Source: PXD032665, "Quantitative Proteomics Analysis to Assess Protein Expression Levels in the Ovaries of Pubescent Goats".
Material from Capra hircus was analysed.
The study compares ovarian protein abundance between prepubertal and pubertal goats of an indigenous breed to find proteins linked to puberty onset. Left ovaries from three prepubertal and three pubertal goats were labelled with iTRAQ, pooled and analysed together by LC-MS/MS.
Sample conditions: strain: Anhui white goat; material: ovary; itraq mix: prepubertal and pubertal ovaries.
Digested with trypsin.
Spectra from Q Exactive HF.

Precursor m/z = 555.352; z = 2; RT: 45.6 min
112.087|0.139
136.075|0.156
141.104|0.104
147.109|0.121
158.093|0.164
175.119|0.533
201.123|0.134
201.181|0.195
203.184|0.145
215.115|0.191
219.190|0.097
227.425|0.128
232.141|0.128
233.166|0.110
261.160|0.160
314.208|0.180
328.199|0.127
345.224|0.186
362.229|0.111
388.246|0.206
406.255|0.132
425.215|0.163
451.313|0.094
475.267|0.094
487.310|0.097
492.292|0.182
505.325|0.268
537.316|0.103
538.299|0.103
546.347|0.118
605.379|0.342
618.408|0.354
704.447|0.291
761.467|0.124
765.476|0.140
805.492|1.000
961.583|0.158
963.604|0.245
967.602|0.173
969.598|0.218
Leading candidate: [iTRAQ8plex]-TVLFLGR
Estimated confidence: secure, 98%
Mods: an iTRAQ 8-plex tag on the N-terminus; Formula: C45[13C]7H88N13[15N]O12; Explained intensity: 49%; Species: Capra hircus; Stretches of unproven order: none
Annotation:
112.087	imm. R-NH3
158.093	y1-NH3
175.119	y1
215.115	y2-NH3
232.141	y2
233.166	int. LF-CO
261.160	int. LF
328.199	y3-NH3
345.224	y3
406.255	b1
475.267	y4-NH3
487.310	b2-H2O
492.292	y4
505.325	b2
546.347	precursor-H2O^2+
605.379	y5
618.408	b3
704.447	y6
765.476	b4